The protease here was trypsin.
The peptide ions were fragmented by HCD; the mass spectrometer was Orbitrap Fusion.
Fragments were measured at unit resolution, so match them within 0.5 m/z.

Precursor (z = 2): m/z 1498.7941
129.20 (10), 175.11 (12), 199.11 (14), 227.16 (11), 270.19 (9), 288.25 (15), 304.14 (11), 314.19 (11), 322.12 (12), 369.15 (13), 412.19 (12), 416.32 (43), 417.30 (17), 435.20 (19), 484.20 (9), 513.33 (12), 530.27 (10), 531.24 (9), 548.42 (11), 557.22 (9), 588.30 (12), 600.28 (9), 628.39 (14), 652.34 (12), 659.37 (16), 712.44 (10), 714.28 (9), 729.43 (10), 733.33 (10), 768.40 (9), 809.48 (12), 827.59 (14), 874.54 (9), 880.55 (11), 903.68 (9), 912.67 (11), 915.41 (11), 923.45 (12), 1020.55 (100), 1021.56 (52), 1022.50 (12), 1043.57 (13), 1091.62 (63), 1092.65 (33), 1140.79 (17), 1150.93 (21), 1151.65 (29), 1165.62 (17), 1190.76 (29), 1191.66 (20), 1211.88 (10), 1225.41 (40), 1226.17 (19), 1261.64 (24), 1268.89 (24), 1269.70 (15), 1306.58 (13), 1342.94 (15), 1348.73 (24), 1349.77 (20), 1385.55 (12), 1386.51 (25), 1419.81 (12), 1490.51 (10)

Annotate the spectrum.
y(3)	416.32
y(5)	588.30
y(6)	659.37
y(8)	923.45
y(9)	1020.55
y(10)	1091.62
y(11)	1190.76
y(12)	1261.64
y(13)	1348.73
y(14)	1419.81
y(24)(2+)	1225.41
y(25)(2+)	1268.89
b(2)	227.16
b(3)	314.19
b(5)	548.42
y(1)-18	129.20
y(4)-18	513.33
b(5)-18	530.27
b(10)-17	1043.57
a(2)	199.11
y(3) iso1	417.30
y(9) iso1	1021.56
y(10) iso1	1092.65
y(11) iso1	1191.66
y(13) iso1	1349.77

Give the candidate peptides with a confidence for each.
1) LISFSPTVNTSVSIMASAVAPTYAGDLRK - firm

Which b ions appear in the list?
b2, b3 and b5.

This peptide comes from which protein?
Supervillin (Svil, Q8K4L3), residues 827 to 855.

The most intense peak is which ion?
m/z 1020.55 corresponds to y(9), i.e. the last 9 residues (PTYAGDLRK), charge 1+.

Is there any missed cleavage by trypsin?
1 missed: after R28.